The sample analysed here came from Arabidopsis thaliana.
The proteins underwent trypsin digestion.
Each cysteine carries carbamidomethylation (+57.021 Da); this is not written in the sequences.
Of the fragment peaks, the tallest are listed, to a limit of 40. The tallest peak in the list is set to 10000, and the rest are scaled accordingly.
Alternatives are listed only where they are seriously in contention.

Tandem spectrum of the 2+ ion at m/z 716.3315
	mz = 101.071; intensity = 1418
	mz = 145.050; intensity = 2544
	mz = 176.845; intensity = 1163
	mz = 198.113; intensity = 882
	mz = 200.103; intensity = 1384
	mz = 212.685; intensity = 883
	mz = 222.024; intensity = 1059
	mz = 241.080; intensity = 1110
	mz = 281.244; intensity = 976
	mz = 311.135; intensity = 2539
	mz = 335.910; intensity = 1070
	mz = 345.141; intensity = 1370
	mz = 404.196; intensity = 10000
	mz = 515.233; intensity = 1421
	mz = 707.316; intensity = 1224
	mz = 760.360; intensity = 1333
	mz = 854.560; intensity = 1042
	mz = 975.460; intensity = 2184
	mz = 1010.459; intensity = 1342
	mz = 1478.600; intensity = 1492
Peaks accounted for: 404.196: y3; 760.360: y6; 975.460: y8; 200.103: b2; 515.233: y4-NH3; 311.135: b3-NH3; 1010.459: b9-H2O; 101.071: a1; 707.316: parent-H2O++; 345.141: int(QES)
Best candidate: QAQESQEVQPCK
Certainty: 0.90
Modifications: only the fixed ones
Calculated monoisotopic mass: 1430.6460 Da
Explained intensity: 66%
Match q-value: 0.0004
Measured neutral mass: 1430.648 Da